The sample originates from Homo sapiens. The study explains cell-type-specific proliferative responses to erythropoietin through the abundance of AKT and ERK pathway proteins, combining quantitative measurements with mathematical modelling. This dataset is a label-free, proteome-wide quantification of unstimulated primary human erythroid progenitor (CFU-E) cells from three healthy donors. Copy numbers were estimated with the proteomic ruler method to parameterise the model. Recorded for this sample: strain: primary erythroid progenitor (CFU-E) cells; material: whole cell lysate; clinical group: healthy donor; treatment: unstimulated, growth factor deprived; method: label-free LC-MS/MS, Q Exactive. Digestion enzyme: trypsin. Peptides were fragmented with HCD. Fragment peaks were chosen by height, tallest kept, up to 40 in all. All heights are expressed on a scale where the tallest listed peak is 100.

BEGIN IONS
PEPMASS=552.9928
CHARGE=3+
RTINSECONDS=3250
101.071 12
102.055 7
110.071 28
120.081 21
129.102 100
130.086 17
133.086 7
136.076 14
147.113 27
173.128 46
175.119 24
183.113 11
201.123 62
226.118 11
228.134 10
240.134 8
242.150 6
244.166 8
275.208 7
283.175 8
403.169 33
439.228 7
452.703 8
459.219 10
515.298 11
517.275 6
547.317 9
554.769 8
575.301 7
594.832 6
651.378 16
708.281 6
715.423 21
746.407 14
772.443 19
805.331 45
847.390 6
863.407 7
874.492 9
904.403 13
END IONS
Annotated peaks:
y1 +K: 147.11
y2 +K: 275.21
y6: 746.41
y7 +K: 874.49
y10^2+ +NSI: 594.83
y11^2+ +L: 651.38
y12^2+ +K: 715.42
y13^2+ +N: 772.44
y13^3+: 515.30
b2 +IN: 228.13
y1-H2O: 129.10
y1-NH3: 130.09
b5-H2O^2+: 283.18
precursor-NH3^3+: 547.32
Imm-Q: 101.07
Imm-E: 102.06
Leading candidate: INKLNSIKDVEQKK
Est. probability: 99%
Mods: none
Formula: C72H129N21O23
Calculated monoisotopic mass: 1655.9570 Da
Precursor mass error: -0.3 ppm
Protein match: ATP-binding cassette sub-family E member 1 (ABCE1, P61221)
Position in protein: 577-590
Measured neutral mass: 1655.957 Da